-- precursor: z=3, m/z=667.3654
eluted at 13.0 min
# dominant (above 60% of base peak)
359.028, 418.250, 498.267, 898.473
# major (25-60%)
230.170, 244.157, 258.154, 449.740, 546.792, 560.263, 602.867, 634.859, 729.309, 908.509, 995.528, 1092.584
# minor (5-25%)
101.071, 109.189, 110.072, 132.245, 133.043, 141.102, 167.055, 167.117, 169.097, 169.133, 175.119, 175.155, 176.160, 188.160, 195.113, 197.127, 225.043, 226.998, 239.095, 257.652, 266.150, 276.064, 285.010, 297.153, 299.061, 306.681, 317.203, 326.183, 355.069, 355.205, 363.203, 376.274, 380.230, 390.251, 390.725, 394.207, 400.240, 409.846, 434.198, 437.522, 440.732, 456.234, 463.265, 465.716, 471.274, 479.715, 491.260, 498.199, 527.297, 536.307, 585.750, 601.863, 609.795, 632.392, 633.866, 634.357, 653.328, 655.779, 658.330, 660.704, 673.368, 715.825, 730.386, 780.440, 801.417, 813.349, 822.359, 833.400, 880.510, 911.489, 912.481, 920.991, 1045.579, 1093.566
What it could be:
1. (+229.16)-STPPPAQPPPATGQTPAR, almost certain
Molecular formula: C85[13C]4H143N24[15N]O27
Precursor mass error: +2.7 ppm
Matched intensity: 44%
Bonds covered: 9 of 17
Organism: Gallus gallus
Precursor neutral mass: 1999.074 Da
Ions assigned:
immonium Q 101.071
y1 175.119
cleaved tag 230.170
internal PPA 266.150
internal PAQ 297.153
b1 317.203
y3-NH3 326.183
internal PPPA 363.203
a2 390.251
internal PPAQ 394.207
b2-H2O 400.240
b2 418.250
y9-H2O 2+ 440.732
y9 2+ 449.740
internal PPPAQ 491.260
y10 2+ 498.267
y11 2+ 546.792
y7 730.386
b6 780.440
y8 801.417
a7 880.510
y9 898.473
b7 908.509
y10 995.528
y11 1092.584

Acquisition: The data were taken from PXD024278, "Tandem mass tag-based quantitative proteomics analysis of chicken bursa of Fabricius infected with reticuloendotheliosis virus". The sample is from Gallus gallus. The sample: strain: specific-pathogen-free chicken; material: bursa of Fabricius; fraction: 5. Cleavage enzyme: trypsin. Spectra were recorded on Q Exactive Plus using HCD fragmentation.